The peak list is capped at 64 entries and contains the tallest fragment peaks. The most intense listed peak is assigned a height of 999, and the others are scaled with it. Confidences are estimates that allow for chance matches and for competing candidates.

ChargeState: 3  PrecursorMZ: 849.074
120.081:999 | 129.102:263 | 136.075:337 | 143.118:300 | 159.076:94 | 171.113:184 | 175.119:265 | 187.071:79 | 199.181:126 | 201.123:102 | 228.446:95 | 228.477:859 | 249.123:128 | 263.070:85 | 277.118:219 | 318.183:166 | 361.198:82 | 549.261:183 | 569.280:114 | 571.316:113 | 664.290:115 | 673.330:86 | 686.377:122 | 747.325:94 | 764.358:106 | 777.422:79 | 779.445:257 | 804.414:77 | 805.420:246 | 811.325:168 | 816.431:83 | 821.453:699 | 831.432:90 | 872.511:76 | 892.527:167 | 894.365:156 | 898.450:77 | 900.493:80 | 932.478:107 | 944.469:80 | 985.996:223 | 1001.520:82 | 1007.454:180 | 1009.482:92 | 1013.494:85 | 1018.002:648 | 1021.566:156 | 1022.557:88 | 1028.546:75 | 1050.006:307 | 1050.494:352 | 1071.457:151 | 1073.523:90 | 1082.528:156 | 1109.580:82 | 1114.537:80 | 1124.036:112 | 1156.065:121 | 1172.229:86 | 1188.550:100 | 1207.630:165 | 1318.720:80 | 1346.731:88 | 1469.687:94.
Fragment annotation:
120.081  imm(F)
143.118  a2
171.113  b2
175.119  y1
318.183  b3
361.198  internal-FGR
549.261  y5
664.290  y6
673.330  b6-18
747.325  y7-64
811.325  y7
894.365  y8-64
932.478  b16-18^2+
1007.454  y9-64
1018.002  y18-64^2+
1050.006  y18^2+
1071.457  y9
1082.528  y19-64^2+
1114.537  y19^2+
1318.720  a12
1346.731  b12
Hits:
  GIFEPFGRIESIQLM(+15.99)M(+15.99)DSETGR 90%
PTMs: oxidation on M15 and oxidation on M16 | Chemical formula: C109H173N29O37S2 | Bonds covered: 9 of 21 | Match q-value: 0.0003 | From protein: RNA-binding protein 39 (RBM39, Q14498) | Residues: 268-289 | Observed mass: 2544.200 Da

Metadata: Taxon: Homo sapiens. Nuclear extracts (5 mg) immunoprecipitated with mNeonGreen-Trap magnetic agarose beads, on-bead trypsin/LysC digestion, C18 StageTip desalting; label-free nanoLC-MS/MS on Orbitrap Exploris 480. Sample conditions: strain: HEK-293T; material: nuclear extract; extract: mNeonGreen-Trap immunoprecipitation. The sample was digested using trypsin. The measurements used Orbitrap Exploris 480 as the mass spectrometer and HCD for fragmentation.